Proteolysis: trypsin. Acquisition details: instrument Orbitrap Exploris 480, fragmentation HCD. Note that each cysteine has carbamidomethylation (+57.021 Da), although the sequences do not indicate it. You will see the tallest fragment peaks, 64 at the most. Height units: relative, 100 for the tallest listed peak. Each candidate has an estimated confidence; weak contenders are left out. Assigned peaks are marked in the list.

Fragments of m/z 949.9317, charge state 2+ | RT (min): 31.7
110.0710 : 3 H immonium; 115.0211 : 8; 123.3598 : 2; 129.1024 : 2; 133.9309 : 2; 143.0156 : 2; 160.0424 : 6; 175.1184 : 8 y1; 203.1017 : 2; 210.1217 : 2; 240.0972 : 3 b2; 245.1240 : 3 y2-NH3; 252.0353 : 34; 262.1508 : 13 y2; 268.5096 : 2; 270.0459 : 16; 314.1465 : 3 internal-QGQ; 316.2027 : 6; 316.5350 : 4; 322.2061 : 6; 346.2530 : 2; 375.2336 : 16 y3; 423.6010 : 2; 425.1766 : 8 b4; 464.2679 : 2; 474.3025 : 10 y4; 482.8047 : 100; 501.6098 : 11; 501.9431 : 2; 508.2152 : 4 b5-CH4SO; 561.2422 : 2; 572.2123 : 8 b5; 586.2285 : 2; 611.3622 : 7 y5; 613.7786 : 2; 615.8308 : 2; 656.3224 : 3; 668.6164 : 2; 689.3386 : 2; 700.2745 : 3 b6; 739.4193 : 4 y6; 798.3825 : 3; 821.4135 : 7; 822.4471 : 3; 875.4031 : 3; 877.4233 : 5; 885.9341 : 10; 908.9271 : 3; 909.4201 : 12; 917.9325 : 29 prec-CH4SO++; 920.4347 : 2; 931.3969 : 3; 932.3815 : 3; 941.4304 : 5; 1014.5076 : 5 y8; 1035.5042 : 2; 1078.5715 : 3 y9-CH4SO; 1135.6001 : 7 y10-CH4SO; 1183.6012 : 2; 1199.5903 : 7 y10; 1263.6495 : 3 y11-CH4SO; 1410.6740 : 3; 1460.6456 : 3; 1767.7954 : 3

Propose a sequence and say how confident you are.
[-17.0265]-QQGQM[+15.9949]QGQQM[+15.9949]QHVISR (high, 99%)

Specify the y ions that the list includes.
y1, y2, y3, y4, y5, y6, y8 and y10.

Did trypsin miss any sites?
None present.

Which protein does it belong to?
(rape) hypothetical protein (DARMORV10_A01P18300.1, A0A816XRM1, Brassica napus), residues 134 to 149 (other genes whose proteins hold it: 1).

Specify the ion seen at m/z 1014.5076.
m/z 1014.5076, ion y8, the last 8 residues (QMQHVISR), charge 1+.